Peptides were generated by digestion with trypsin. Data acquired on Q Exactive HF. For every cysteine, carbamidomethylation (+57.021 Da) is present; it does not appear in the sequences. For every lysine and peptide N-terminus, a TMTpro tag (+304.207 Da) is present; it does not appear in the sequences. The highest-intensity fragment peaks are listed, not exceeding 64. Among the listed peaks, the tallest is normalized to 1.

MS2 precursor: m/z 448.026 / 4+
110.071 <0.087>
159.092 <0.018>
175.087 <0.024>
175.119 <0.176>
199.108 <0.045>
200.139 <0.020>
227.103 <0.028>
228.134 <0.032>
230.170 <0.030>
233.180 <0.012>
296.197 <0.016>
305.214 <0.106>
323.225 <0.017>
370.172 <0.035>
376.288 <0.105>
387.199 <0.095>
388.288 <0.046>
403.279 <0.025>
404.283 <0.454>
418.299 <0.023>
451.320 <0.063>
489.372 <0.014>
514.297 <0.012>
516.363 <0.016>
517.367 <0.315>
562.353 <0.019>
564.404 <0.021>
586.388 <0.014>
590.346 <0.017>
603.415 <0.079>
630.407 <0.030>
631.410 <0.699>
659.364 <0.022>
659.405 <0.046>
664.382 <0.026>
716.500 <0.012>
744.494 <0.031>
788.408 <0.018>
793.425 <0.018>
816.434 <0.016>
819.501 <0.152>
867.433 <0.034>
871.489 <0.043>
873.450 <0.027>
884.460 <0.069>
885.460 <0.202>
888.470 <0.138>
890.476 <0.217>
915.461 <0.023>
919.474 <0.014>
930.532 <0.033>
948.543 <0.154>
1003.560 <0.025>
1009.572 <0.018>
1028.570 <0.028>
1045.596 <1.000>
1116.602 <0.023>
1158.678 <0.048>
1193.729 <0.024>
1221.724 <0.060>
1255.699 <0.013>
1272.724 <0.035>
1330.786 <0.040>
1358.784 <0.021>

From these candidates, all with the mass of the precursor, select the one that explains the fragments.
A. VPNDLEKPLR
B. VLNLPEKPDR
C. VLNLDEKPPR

B, peptide VLNLPEKPDR. b and y ions that find a matching peak: 2 for A, 11 for B and 8 for C.

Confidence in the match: almost certain
Fragment assignments: 175.119 y1+ +R, 387.199 y3+ +PD, 819.501 y4+ +K, 948.543 y5+ +E, 1045.596 y6+ +P, 1158.678 y7+ +L, 1272.724 y8+ +N, 404.283 b1+ +V, 517.367 b2+ +L, 631.410 b3+ +N, 744.494 b4+ +L, 370.172 y3-NH3+, 930.532 y5-H2O+, 1028.570 y6-NH3+, 514.297 y6-H2O++, 1255.699 y8-NH3+, 376.288 a1+, 489.372 a2+, 603.415 a3+, 716.500 a4+, 199.108 internal PE-CO, 200.139 internal LN-CO, 227.103 internal PE, 228.134 internal LN, 562.353 internal EK, 659.405 internal PEK, 871.489 internal PEKPD, 305.214 cleaved tag